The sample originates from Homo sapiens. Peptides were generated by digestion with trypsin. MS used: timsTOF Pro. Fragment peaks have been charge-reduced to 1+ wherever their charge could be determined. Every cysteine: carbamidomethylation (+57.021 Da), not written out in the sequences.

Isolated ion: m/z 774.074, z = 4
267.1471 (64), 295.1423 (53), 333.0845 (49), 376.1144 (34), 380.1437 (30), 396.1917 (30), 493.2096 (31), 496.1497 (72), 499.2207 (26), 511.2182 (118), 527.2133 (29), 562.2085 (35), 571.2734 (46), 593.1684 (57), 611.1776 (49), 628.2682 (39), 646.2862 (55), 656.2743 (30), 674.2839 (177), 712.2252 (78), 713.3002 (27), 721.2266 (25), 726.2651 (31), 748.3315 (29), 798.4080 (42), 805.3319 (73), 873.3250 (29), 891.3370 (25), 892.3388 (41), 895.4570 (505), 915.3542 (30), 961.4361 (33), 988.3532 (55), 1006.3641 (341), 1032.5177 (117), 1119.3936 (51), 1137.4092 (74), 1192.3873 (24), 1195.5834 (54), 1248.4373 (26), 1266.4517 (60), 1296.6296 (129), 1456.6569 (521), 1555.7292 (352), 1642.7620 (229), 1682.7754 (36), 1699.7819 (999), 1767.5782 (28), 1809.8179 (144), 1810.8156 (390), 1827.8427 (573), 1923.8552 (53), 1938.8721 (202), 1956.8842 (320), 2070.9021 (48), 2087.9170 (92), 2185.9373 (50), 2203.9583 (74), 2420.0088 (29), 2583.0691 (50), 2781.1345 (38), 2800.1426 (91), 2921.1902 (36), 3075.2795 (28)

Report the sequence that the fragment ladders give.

Precursor m/z 774.074, charge 4+, neutral mass 3092.267 Da.

y series read C-terminus first; origin at water plus a proton (19.018):
y(n) 571.2734: +552.2556 = a gap (residues unknown)
y(n) 798.4080: +227.1346 = a gap that may be A + R, or L/I + N, or Q + V (this step gives no order)
y(n) 895.4570: +97.0490 = P
y(n) 1032.5177: +137.0607 = H
y(n) 1195.5834: +163.0657 = Y
y(n) 1296.6296: +101.0462 = T
y(n) 1456.6569: +160.0273 = C(+57.02)
y(n) 1555.7292: +99.0723 = V
y(n) 1642.7620: +87.0328 = S
y(n) 1699.7819: +57.0199 = G
y(n) 1827.8427: +128.0608 = Q
y(n) 1956.8842: +129.0415 = E
y(n) 2087.9170: +131.0328 = M
y(n) 2420.0088: +332.0918 = a gap (residues unknown)
y(n) 2583.0691: +163.0603 = Y
MH+ minus the last y ion: 510.21 = a gap (residues unknown)

b series | from N-terminus | start H+ (1.007):
b2 295.1423: +294.1350 = a gap consistent with F + F
b3 396.1917: +101.0494 = T
b4 511.2182: +115.0265 = D
b5 674.2839: +163.0657 = Y
b7 891.3370: +217.0531 = a gap that may be C(+57.02) + G (this step gives no order)
b8 1006.3641: +115.0271 = D
b9 1137.4092: +131.0451 = M
b10 1266.4517: +129.0425 = E

So far the sequence reads <294.1350>TDY<217.0531>DMEQGSVCTYHP<227.1346><552.2556>, with masses in place of the unread parts.

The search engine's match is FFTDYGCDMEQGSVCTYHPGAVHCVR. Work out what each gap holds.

Gap 294.1350 -> FF (294.137)
Gap 217.0531 -> GC(cam) (217.052)
Gap 227.1346 -> GAV (227.127)
Gap 552.2556 -> HC(cam)VR (552.259)
The whole peptide comes to 3092.267 Da, against 3092.267 measured.

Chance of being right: 99%
Assigned peaks: 1699.7819 [y(15)], 1827.8427 [y(16)], 1456.6569 [y(12)], 895.4570 [y(8)], 1810.8156 [y(16)-NH3], 1555.7292 [y(13)], 1006.3641 [b(8)], 1956.8842 [y(17)], 1642.7620 [y(14)], 1938.8721 [y(17)-H2O], 674.2839 [b(5)], 1809.8179 [y(16)-H2O], 1296.6296 [y(11)], 511.2182 [b(4)], 1032.5177 [y(9)], 2087.9170 [y(18)], 1137.4092 [b(9)], 496.1497 [int(DYGC)], 267.1471 [a(2)], 1266.4517 [b(10)], 646.2862 [a(5)], 988.3532 [b(8)-H2O], 1195.5834 [y(10)], 295.1423 [b(2)], 1119.3936 [b(9)-H2O], 2185.9373 [y(19)-NH3], 2583.0691 [y(22)], 333.0845 [int(GCD)], 2070.9021 [y(18)-NH3], 571.2734 [y(4)], 798.4080 [y(7)], 2781.1345 [y(24)-H2O], 562.2085 [int(CTYH)], 493.2096 [b(4)-H2O], 396.1917 [b(3)], 656.2743 [b(5)-H2O], 380.1437 [int(TDY)], 527.2133 [int(FTDY)], 873.3250 [b(7)-H2O], 2420.0088 [y(21)], 713.3002 [b(6)-H2O], 1248.4373 [b(10)-H2O], 891.3370 [b(7)]